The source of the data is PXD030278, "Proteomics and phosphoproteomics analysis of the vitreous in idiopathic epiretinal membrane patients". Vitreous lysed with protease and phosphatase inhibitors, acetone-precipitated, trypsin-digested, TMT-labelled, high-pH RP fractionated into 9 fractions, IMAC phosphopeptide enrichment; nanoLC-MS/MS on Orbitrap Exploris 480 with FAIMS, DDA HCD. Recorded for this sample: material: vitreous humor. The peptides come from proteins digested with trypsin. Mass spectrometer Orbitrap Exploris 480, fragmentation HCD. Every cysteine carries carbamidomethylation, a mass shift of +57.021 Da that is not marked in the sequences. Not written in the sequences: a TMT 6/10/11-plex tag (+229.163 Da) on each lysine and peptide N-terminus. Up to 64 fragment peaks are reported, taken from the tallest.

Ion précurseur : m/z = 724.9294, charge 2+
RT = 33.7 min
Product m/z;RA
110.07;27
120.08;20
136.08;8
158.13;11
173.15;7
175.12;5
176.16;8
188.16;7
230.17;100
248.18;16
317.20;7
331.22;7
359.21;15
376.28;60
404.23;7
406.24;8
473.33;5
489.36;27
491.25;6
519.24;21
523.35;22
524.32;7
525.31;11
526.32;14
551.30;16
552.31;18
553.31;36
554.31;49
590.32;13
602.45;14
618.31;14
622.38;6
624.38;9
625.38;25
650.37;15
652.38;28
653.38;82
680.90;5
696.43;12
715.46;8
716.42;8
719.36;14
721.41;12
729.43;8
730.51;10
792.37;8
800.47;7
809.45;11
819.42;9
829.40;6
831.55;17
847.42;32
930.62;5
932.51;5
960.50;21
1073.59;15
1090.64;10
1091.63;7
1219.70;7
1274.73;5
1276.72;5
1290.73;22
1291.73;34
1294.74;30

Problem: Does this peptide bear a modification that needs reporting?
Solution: No, none to report.

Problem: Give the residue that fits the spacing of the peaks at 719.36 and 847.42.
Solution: Observed difference: 128.06. Matching residue: glutamine (Q). Residue mass: 128.06.

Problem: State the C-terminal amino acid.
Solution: Lysine, K.

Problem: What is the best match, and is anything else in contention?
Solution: ECVTQLLK
How sure: 0.99

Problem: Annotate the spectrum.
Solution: cleaved tag (230.17) | a1+ (331.22) | b1+ (359.21) | y1+ (376.28) | y2+ (489.36) | a2+ (491.25) | b2+ (519.24) | a3+ (590.32) | y3+ (602.45) | b3+ (618.31) | prec-NH3++ (716.42) | b4+ (719.36) | y4+ (730.51) | a5+ (819.42) | b5-H2O+ (829.40) | y5+ (831.55) | b5+ (847.42) | y6+ (930.62) | a6+ (932.51) | b6+ (960.50) | b7+ (1073.59) | y7+ (1090.64)

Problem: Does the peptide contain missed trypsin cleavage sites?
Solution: None were missed.